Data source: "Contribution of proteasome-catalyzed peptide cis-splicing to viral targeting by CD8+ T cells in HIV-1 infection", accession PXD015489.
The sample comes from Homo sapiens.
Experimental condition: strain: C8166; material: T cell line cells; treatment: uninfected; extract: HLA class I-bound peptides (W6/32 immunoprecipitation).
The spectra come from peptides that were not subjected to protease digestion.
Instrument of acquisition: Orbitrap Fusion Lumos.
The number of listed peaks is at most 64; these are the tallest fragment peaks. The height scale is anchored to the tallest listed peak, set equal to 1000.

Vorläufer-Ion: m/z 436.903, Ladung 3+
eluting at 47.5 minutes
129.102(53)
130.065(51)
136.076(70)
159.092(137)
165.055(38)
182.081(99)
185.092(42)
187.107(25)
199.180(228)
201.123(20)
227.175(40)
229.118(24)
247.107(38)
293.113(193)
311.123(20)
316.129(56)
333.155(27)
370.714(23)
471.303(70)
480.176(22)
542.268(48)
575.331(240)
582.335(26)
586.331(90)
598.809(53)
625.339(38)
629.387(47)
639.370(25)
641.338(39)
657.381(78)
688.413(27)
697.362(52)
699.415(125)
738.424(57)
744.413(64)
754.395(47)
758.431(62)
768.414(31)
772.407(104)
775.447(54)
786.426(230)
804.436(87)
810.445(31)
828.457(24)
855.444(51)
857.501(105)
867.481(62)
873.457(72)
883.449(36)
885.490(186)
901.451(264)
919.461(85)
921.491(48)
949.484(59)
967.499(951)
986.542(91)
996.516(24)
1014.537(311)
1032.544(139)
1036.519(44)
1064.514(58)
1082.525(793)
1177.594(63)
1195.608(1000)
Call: LLDVRSKWEY
P(correct): 99%
Next best: none in contention
Modified residues: none
Chemical formula: C61H93N15O17
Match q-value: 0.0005
Precursor neutral mass: 1307.687 Da
Peak annotations: y1 at 182.08, y2 at 311.12, y7 at 967.50, y8 at 1082.53, y9 at 1195.61, b2 at 227.18, y2-H2O at 293.11, y7-H2O at 949.48, y8-H2O at 1064.51, y9-H2O at 1177.59, a2 at 199.18, internal LD-CO at 201.12, internal LD at 229.12, internal WE at 316.13, internal VRSK at 471.30, imm Y at 136.08, imm W at 159.09